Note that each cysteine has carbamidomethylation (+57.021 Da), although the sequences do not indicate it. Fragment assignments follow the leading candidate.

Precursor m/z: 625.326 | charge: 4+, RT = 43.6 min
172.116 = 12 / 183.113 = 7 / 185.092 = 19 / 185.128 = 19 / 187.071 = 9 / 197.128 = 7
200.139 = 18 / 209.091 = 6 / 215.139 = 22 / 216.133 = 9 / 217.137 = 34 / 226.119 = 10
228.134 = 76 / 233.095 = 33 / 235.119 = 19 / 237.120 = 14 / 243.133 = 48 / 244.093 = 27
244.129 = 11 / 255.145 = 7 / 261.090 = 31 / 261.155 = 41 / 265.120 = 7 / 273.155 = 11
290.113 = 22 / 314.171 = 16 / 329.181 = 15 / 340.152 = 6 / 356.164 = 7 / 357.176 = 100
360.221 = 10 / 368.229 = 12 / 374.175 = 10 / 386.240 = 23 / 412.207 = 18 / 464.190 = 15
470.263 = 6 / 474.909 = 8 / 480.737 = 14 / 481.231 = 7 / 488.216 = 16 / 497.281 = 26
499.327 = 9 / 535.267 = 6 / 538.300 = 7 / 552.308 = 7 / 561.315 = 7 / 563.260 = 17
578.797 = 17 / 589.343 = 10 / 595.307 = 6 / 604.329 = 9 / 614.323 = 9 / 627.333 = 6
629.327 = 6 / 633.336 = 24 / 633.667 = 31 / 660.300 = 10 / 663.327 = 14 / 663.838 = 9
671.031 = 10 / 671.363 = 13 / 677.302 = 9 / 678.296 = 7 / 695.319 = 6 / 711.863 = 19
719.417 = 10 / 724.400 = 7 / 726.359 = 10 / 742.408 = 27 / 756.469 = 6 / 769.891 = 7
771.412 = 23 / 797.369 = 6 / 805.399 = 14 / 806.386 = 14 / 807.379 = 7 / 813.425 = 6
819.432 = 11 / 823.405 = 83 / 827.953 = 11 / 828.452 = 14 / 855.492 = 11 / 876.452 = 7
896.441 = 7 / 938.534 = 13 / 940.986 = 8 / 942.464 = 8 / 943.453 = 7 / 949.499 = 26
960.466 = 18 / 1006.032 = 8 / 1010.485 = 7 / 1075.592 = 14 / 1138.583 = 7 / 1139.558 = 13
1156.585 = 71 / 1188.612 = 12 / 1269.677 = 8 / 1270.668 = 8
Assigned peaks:
261.155 → y2 +NK
360.221 → y3 +V
497.281 → y4 +H
726.359 → y6 +ND
823.405 → y7 +P
412.207 → y7^2+
960.466 → y8 +H
480.737 → y8^2+
1156.585 → y10 +PV
578.797 → y10^2+
1269.677 → y11 +I
771.412 → y14^2+ +GSK
827.953 → y15^2+ +L
552.308 → y15^3+
614.323 → y17^3+ +GE
949.499 → y18^2+ +G
633.336 → y18^3+
1006.032 → y19^2+ +L
671.031 → y19^3+
228.134 → b2 +[+43.0058]-AI
357.176 → b3 +E
488.216 → b4 +M
244.129 → y2-17
805.399 → y7-18
806.386 → y7-17
942.464 → y8-18
1138.583 → y10-18
1139.558 → y10-17
819.432 → y15-17^2+
940.986 → y18-17^2+
711.863 → b14-17^2+
200.139 → a2
329.181 → a3
187.071 → internal-GE
197.128 → internal-PV
215.139 → internal-IE-28
216.133 → internal-SK
233.095 → internal-EM-28
235.119 → internal-HP
243.133 → internal-IE
244.093 → internal-GGE
255.145 → internal-GSK-18
261.090 → internal-EM
273.155 → internal-GSK
356.164 → internal-IEM-18
374.175 → internal-IEM
386.240 → internal-LGSK
464.190 → internal-HPND
563.260 → internal-PNDHV
677.302 → internal-PNDHVN
633.667 → y18^3+ iso1
671.363 → y19^3+ iso1
828.452 → y15^2+ iso1
Proposed peptide: [+43.0058]-AIEMLGGELGSKIPVHPNDHVNK
Probability: 99%
Backbone bonds with an ion: 15 of 22
Precursor neutral mass: 2497.275 Da

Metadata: Species: Homo sapiens. Recorded for this sample: material: lung tissue; clinical group: lung squamous cell carcinoma tumor; method: label-free LC-MS/MS, Q Exactive, basic reversed-phase fractionation; fraction: bRPLC fraction 06. Cleavage enzyme: trypsin. Fragmentation: HCD.